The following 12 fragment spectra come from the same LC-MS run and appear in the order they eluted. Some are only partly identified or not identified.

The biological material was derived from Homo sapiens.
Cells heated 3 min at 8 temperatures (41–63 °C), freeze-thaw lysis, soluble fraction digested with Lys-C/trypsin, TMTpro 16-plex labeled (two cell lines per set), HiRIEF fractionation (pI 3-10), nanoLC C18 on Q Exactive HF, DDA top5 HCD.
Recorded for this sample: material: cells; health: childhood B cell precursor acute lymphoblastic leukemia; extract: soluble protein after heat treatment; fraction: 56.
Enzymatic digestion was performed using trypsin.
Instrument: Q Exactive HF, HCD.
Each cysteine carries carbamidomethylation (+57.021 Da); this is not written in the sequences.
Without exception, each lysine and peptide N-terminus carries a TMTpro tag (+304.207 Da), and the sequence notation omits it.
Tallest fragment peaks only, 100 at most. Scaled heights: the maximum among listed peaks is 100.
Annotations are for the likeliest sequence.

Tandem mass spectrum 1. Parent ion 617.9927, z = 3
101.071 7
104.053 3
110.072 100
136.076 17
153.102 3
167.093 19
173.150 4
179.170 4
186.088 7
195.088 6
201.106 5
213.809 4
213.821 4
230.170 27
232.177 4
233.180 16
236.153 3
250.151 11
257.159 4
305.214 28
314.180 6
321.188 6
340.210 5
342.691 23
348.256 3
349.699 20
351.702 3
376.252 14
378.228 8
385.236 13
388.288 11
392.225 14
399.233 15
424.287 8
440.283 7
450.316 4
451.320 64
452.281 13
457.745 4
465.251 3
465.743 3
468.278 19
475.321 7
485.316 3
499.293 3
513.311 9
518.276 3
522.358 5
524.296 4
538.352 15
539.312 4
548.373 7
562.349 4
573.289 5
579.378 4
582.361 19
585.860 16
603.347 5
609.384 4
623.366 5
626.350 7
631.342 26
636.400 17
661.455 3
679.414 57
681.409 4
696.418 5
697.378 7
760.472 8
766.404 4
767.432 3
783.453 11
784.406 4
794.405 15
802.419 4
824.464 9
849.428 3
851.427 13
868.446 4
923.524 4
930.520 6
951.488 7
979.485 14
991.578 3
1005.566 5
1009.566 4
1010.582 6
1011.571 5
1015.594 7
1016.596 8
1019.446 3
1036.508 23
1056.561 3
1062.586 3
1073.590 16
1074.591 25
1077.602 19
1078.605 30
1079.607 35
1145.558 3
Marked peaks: 451.320 [y1], 538.352 [y2], 696.418 [y4], 783.453 [y5], 573.289 [y8++], 376.252 [b1], 851.427 [b5], 979.485 [b6], 348.256 [a1], 951.488 [a6], 101.071 [imm. Q], 104.053 [imm. M], 305.214 [intact tag]
Top hit: AQAEM[+15.9949]QSSASSK selected as M+3, 90%
Elemental formula: C63[13C]14H131N17[15N]4O28S | Theoretical neutral mass: 1847.9544 Da | Stretches of unproven order: Q2-E4, A9-S10

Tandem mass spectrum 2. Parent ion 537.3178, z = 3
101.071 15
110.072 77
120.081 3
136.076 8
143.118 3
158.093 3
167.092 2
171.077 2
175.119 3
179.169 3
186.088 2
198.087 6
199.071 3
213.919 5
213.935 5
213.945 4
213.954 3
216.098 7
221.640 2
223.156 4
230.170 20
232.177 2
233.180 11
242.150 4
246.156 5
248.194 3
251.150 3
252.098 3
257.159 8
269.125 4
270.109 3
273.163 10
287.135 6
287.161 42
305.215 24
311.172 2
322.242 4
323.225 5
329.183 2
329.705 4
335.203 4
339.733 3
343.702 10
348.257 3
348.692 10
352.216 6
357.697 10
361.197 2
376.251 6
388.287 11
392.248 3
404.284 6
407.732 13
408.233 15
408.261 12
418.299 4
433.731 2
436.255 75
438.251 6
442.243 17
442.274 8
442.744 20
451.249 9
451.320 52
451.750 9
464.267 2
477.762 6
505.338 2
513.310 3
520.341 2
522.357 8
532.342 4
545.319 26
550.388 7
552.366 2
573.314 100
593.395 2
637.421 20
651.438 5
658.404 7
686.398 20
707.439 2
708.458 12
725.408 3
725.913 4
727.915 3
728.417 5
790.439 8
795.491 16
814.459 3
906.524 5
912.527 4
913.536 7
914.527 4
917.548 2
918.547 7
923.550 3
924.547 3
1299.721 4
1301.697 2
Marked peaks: 451.320 [y1], 637.421 [y3], 708.458 [y4], 795.491 [y5], 923.550 [y6], 436.255 [b1], 573.314 [b2], 287.161 [b2++], 686.398 [b3], 343.702 [b3++], 814.459 [b4], 407.732 [b4++], 451.249 [b5++], 520.341 [y2-H2O], 906.524 [y6-NH3], 442.243 [b5-H2O++], 477.762 [b6-H2O++], 408.261 [a1], 545.319 [a2], 658.404 [a3], 198.087 [QS-H2O internal], 216.098 [QS internal], 223.156 [HI-CO internal], 242.150 [IQ internal], 251.150 [HI internal], 269.125 [QSA-H2O internal], 287.135 [QSA internal], 311.172 [IQS-H2O internal], 329.183 [IQS internal], 101.071 [imm. Q], 110.072 [imm. H], 305.215 [intact tag], 408.233 [b4++ 13C], 442.744 [b5-H2O++ 13C], 451.750 [b5++ 13C], 924.547 [y6 13C]
Top hit: MHIQSAVSK selected as M+1, 99%
Elemental formula: C58[13C]14H123N15[15N]4O19S | Theoretical neutral mass: 1607.9314 Da | Stretches of unproven order: V7-S8

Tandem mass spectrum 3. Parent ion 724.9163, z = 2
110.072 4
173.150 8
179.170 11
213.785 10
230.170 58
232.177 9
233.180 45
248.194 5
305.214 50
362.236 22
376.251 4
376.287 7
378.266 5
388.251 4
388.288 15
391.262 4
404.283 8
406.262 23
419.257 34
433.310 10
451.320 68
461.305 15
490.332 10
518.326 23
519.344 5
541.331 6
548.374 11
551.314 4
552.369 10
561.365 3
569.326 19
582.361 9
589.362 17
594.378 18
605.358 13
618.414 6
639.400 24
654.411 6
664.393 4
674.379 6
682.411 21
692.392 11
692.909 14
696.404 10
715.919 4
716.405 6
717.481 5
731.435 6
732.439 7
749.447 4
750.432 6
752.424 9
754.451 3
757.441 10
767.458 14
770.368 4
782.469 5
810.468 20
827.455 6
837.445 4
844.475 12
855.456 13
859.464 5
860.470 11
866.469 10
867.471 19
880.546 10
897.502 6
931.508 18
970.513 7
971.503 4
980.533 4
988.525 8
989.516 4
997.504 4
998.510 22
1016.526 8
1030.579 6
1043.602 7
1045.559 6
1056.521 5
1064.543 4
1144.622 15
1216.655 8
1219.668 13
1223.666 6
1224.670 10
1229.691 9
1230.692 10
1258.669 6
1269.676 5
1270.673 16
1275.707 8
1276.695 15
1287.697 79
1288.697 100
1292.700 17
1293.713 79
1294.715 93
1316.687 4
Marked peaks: 451.320 [y1], 594.378 [y2], 757.441 [y3], 844.475 [y4], 931.508 [y5], 1030.579 [y6], 419.257 [b1], 518.326 [b2], 605.358 [b3], 692.392 [b4], 855.456 [b5], 998.510 [b6], 433.310 [y1-H2O], 827.455 [y4-NH3], 674.379 [b4-H2O], 837.445 [b5-H2O], 391.262 [a1], 490.332 [a2], 664.393 [a4], 970.513 [a6], 716.405 [precursor-NH3++], 305.214 [intact tag]
Top hit: NVSSYE[+14.0157]K, 90%
Elemental formula: C52[13C]14H107N11[15N]4O20 | Theoretical neutral mass: 1447.8168 Da | Stretches of unproven order: none

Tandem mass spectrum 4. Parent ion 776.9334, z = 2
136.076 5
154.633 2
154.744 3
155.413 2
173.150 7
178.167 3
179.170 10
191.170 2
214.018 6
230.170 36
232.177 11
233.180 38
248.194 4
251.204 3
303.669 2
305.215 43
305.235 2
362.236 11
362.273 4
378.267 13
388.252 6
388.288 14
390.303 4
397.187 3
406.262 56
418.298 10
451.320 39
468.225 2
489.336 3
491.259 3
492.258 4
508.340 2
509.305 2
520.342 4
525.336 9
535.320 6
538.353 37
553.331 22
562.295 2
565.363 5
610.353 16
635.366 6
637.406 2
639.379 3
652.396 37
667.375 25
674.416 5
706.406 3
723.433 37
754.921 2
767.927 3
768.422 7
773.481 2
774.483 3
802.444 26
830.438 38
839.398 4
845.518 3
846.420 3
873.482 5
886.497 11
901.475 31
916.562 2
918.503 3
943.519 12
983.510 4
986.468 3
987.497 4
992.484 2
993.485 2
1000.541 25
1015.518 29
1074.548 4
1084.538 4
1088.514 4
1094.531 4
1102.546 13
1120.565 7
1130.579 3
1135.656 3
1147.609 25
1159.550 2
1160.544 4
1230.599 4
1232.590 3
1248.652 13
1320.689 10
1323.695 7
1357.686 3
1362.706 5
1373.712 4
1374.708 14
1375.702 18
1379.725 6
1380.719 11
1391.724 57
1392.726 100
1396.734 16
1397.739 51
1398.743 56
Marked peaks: 451.320 [y1], 538.353 [y2], 652.396 [y3], 723.433 [y4], 886.497 [y5], 943.519 [y6], 1000.541 [y7], 1147.609 [y8], 406.262 [b1], 553.331 [b2], 610.353 [b3], 667.375 [b4], 830.438 [b5], 901.475 [b6], 1015.518 [b7], 1102.546 [b8], 520.342 [y2-H2O], 635.366 [y3-NH3], 706.406 [y4-NH3], 983.510 [y7-NH3], 492.258 [y7-NH3++], 1130.579 [y8-NH3], 535.320 [b2-H2O], 1084.538 [b8-H2O], 378.267 [a1], 525.336 [a2], 639.379 [a4], 802.444 [a5], 873.482 [a6], 1074.548 [a8], 767.927 [precursor-H2O++], 768.422 [precursor-NH3++], 136.076 [imm. Y], 305.215 [intact tag]
Top hit: TFGGYANSK, 99%
Elemental formula: C58[13C]14H111N13[15N]4O20 | Theoretical neutral mass: 1551.8542 Da | Stretches of unproven order: none

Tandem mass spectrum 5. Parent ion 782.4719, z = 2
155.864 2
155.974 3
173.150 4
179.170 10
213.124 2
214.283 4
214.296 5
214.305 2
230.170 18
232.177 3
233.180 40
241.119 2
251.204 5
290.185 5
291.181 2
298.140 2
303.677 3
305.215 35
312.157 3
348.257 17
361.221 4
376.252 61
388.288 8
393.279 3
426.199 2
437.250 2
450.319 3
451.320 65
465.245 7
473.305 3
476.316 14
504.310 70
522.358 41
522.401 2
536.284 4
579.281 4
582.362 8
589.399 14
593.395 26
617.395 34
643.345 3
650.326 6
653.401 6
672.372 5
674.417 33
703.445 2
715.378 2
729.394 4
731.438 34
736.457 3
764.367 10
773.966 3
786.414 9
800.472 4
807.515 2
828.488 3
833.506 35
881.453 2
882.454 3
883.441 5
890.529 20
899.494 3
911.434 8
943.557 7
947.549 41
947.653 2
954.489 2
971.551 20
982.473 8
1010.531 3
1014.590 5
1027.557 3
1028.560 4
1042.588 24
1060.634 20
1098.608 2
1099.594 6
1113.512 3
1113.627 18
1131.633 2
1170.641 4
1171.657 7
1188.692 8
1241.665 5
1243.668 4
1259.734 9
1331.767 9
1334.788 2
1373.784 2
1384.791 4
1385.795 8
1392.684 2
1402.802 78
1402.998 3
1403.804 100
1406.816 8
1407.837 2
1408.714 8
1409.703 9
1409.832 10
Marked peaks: 451.320 [y1], 522.358 [y2], 593.395 [y3], 736.457 [y4], 833.506 [y5], 890.529 [y6], 947.549 [y7], 1060.634 [y8], 1188.692 [y9], 376.252 [b1], 504.310 [b2], 617.395 [b3], 674.417 [b4], 731.438 [b5], 828.488 [b6], 971.551 [b7], 1042.588 [b8], 1113.627 [b9], 437.250 [y6-NH3++], 1171.657 [y9-NH3], 348.257 [a1], 476.316 [a2], 589.399 [a3], 703.445 [a5], 943.557 [a7], 1014.590 [a8], 773.966 [precursor-NH3++], 213.124 [PE[+14.0157]-CO internal], 241.119 [PE[+14.0157] internal], 298.140 [GPE[+14.0157] internal], 312.157 [PE[+14.0157]A internal], 305.215 [intact tag]
Top hit: AQLGGPE[+14.0157]AAK, 90%
Elemental formula: C57[13C]14H120N14[15N]4O20 | Theoretical neutral mass: 1562.9277 Da | Stretches of unproven order: none

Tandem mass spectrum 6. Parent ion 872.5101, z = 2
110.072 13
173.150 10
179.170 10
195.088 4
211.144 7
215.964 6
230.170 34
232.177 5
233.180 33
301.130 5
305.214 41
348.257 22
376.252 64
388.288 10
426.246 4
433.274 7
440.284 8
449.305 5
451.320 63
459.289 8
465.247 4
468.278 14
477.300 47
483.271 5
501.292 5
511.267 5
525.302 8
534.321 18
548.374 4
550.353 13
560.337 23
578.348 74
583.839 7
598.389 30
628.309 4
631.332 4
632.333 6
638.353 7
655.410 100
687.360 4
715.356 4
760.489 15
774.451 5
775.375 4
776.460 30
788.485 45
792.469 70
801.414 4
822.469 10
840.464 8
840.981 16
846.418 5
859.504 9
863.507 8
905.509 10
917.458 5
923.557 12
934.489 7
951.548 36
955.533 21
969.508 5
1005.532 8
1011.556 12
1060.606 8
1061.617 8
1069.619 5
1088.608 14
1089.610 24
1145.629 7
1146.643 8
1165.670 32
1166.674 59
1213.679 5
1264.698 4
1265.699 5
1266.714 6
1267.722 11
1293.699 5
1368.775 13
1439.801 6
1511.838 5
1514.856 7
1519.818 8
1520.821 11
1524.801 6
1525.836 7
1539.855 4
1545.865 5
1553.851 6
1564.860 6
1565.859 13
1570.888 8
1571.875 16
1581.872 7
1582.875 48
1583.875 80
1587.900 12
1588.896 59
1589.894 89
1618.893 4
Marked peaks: 451.320 [y1], 598.389 [y2], 655.410 [y3], 792.469 [y4], 955.533 [y5], 1165.670 [y7], 1266.714 [y8], 376.252 [b1], 477.300 [b2], 578.348 [b3], 788.485 [b5], 951.548 [b6], 1088.608 [b7], 1145.629 [b8], 459.289 [b2-H2O], 560.337 [b3-H2O], 348.257 [a1], 449.305 [a2], 550.353 [a3], 760.489 [a5], 923.557 [a6], 1060.606 [a7], 195.088 [HG internal], 211.144 [PL internal], 301.130 [YH internal], 511.267 [PLYH internal], 715.356 [PLYHGF internal], 110.072 [imm. H], 305.214 [intact tag], 1061.617 [a7 13C], 1089.610 [b7 13C], 1166.674 [y7 13C], 1267.722 [y8 13C]
Top hit: ATTPLYHGFK selected as M+1, 99%
Elemental formula: C70[13C]14H129N15[15N]4O20 | Theoretical neutral mass: 1742.0012 Da | Stretches of unproven order: P4-L5

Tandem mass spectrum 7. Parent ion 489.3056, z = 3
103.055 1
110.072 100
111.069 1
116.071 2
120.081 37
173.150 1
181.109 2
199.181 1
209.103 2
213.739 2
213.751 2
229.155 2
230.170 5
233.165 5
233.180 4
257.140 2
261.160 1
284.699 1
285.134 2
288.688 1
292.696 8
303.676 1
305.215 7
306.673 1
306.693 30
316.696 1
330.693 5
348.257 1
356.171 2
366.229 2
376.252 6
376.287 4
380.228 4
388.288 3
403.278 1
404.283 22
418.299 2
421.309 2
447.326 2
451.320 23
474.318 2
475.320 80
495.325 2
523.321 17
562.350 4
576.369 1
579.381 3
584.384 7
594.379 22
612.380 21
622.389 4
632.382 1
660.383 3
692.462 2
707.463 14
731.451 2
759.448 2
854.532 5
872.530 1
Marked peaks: 451.320 [y1], 594.379 [y2], 707.463 [y3], 854.532 [y4], 404.283 [b1], 475.320 [b2], 612.380 [b3], 306.693 [b3++], 759.448 [b4], 380.228 [b4++], 872.530 [b5], 576.369 [y2-H2O], 288.688 [y2-H2O++], 376.287 [a1], 447.326 [a2], 584.384 [a3], 731.451 [a4], 181.109 [AH-CO internal], 209.103 [AH internal], 233.165 [FL-CO internal], 257.140 [HF-CO internal], 261.160 [FL internal], 285.134 [HF internal], 356.171 [AHF internal], 110.072 [imm. H], 120.081 [imm. F], 305.215 [intact tag]
Top hit: VAHFLE[+14.0157]K, 90%
Elemental formula: C57[13C]14H114N12[15N]4O16 | Theoretical neutral mass: 1464.8950 Da | Stretches of unproven order: none

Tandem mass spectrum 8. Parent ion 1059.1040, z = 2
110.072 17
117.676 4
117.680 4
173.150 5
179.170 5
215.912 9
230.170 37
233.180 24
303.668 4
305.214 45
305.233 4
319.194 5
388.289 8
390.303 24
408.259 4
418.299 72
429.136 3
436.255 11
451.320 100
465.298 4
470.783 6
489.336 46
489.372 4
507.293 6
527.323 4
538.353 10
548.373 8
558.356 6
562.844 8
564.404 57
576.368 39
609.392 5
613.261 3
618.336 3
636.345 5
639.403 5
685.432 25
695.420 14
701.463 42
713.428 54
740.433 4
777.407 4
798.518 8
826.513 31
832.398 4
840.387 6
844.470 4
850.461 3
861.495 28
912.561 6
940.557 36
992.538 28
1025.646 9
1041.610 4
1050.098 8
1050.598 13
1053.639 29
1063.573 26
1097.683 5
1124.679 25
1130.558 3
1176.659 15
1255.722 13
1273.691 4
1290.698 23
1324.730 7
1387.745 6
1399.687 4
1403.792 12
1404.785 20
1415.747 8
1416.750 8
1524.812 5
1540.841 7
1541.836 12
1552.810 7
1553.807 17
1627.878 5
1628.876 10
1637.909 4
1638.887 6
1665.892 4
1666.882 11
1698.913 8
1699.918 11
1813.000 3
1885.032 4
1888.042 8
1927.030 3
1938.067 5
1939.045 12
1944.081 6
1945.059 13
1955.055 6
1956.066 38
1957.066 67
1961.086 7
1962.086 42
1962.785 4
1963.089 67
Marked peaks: 451.320 [y1], 564.404 [y2], 701.463 [y3], 861.495 [y4], 992.538 [y5], 1063.573 [y6], 1176.659 [y7], 1290.698 [y8], 1403.792 [y9], 1540.841 [y10], 1627.878 [y11], 1698.913 [y12], 418.299 [b1], 489.336 [b2], 576.368 [b3], 713.428 [b4], 826.513 [b5], 940.557 [b6], 470.783 [b6++], 1053.639 [b7], 527.323 [b7++], 1124.679 [b8], 562.844 [b8++], 1255.722 [b9], 1415.747 [b10], 1552.810 [b11], 1665.892 [b12], 844.470 [y4-NH3], 558.356 [b3-H2O], 695.420 [b4-H2O], 390.303 [a1], 548.373 [a3], 685.432 [a4], 798.518 [a5], 912.561 [a6], 1025.646 [a7], 1387.745 [a10], 1524.812 [a11], 1050.098 [precursor-NH3++], 429.136 [MCH internal], 110.072 [imm. H], 305.214 [intact tag], 1050.598 [precursor-NH3++ 13C], 1404.785 [y9 13C], 1416.750 [b10 13C], 1541.836 [y10 13C], 1553.807 [b11 13C], 1628.876 [y11 13C], 1666.882 [b12 13C], 1699.918 [y12 13C]
Top hit: LASHLNLAMCHLK selected as M+1, 99%
Elemental formula: C81[13C]14H160N22[15N]4O23S2 | Theoretical neutral mass: 2115.1942 Da | Stretches of unproven order: none

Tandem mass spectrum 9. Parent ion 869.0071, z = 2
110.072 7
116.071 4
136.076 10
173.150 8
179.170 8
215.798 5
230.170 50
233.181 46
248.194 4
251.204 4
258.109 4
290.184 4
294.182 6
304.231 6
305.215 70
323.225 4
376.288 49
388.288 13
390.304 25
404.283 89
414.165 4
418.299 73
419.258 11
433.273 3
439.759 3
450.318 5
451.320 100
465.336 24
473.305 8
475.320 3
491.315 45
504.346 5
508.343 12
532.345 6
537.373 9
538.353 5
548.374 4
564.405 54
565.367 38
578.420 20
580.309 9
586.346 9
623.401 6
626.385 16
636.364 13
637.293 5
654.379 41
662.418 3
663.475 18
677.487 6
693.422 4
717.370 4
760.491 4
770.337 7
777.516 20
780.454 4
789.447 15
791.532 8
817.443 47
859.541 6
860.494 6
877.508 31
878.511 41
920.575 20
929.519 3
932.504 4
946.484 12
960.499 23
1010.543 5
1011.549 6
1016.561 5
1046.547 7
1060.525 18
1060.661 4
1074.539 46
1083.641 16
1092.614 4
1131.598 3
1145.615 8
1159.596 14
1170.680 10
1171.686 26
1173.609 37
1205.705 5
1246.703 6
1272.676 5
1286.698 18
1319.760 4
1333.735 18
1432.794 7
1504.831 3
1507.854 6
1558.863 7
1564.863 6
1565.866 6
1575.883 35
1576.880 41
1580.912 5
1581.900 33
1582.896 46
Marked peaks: 451.320 [y1], 564.405 [y2], 663.475 [y3], 777.516 [y4], 920.575 [y5], 1083.641 [y6], 1246.703 [y7], 1333.735 [y8], 404.283 [b1], 491.315 [b2], 654.379 [b3], 817.443 [b4], 960.499 [b5], 1074.539 [b6], 1173.609 [b7], 1286.698 [b8], 760.491 [y4-NH3], 473.305 [b2-H2O], 636.364 [b3-H2O], 376.288 [a1], 626.385 [a3], 789.447 [a4], 932.504 [a5], 1046.547 [a6], 1145.615 [a7], 860.494 [precursor-NH3++], 258.109 [E[+14.0157]N internal], 414.165 [SYY internal], 136.076 [imm. Y], 305.215 [intact tag]
Top hit: VSYYE[+14.0157]NVIK, 90%
Elemental formula: C69[13C]14H131N13[15N]4O22 | Theoretical neutral mass: 1736.0006 Da | Stretches of unproven order: none

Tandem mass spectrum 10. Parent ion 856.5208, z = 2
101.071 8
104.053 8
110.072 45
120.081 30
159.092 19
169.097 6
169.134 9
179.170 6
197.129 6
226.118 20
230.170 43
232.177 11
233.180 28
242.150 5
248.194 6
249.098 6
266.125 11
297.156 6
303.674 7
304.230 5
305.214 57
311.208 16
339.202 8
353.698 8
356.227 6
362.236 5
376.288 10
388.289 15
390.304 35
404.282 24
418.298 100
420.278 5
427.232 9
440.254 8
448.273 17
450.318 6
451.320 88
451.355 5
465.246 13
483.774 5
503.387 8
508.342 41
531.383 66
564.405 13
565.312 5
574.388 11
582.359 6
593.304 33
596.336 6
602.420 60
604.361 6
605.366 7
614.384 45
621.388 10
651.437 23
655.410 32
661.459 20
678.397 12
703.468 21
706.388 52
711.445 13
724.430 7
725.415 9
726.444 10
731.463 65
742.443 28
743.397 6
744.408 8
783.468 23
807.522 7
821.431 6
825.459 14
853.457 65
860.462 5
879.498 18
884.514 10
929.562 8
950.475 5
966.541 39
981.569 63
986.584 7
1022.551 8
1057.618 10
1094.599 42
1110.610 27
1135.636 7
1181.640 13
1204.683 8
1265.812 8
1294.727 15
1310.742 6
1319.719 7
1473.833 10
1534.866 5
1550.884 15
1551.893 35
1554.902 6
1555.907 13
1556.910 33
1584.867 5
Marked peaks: no ion series assigned
Top hit: not identified

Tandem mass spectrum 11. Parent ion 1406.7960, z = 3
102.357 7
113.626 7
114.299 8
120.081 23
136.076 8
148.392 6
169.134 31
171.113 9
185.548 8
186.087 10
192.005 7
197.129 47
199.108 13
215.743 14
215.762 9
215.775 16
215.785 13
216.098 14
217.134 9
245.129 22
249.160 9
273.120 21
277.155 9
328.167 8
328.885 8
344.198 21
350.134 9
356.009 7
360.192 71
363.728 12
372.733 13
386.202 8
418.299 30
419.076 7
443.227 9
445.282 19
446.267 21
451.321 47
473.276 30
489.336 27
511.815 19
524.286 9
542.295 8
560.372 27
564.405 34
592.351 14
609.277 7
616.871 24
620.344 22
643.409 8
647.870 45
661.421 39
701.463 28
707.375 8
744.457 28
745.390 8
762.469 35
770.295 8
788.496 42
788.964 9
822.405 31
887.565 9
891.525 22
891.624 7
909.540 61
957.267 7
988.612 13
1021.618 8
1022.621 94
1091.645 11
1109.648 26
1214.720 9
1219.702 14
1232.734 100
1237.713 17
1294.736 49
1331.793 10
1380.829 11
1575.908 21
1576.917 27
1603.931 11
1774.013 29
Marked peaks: 451.321 [y1], 564.405 [y2], 701.463 [y3], 788.496 [y4], 887.565 [y5], 988.612 [y6], 1232.734 [y8], 616.871 [y8++], 1331.793 [y9], 1774.013 [y13], 418.299 [b1], 489.336 [b2], 560.372 [b3], 661.421 [b4], 762.469 [b5], 909.540 [b6], 1022.621 [b7], 1109.648 [b8], 1237.713 [b9], 1294.736 [b10], 1603.931 [b13], 1214.720 [y8-H2O], 643.409 [b4-H2O], 744.457 [b5-H2O], 891.525 [b6-H2O], 1091.645 [b8-H2O], 1219.702 [b9-H2O], 169.134 [PV-CO internal], 171.113 [GI internal], 186.087 [QG internal], 197.129 [PV internal], 199.108 [TP internal], 216.098 [SQ internal], 217.134 [PF-CO internal], 245.129 [PF internal], 249.160 [YL-CO internal], 273.120 [SQG internal], 277.155 [YL internal], 344.198 [PFV internal], 350.134 [FSD internal], 360.192 [PVY internal], 386.202 [ISQG internal], 443.227 [PTPF internal], 473.276 [IPVY internal], 542.295 [PTPFV internal], 620.344 [PVYLF internal], 707.375 [PVYLFS internal], 120.081 [imm. F], 136.076 [imm. Y]
Top hit: LAATTFISQGIPVYLFSDITPTPFVPFTVSHLK selected as M+2, 99%
Elemental formula: C190[13C]14H313N39[15N]4O52 | Theoretical neutral mass: 4215.3521 Da | Stretches of unproven order: I11-V13, Y14-T20, P21-F24, P26-F27

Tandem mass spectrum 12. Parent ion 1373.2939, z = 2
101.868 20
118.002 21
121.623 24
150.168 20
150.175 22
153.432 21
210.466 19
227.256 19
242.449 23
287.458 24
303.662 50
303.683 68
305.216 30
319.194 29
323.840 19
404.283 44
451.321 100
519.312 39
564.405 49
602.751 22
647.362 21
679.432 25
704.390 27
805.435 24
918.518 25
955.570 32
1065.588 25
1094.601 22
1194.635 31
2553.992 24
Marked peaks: 451.321 [y1], 564.405 [y2], 679.432 [y3], 955.570 [y5], 404.283 [b1], 519.312 [b2], 647.362 [b3], 704.390 [b4], 805.435 [b5], 918.518 [b6], 1065.588 [b7], 1194.635 [b8], 305.216 [intact tag]
Top hit: VDQGTLFELILAANYLDIK selected as M+1, 98%
Elemental formula: C115[13C]14H208N24[15N]4O36 | Theoretical neutral mass: 2743.5657 Da | Stretches of unproven order: L9-N14, Y15-L16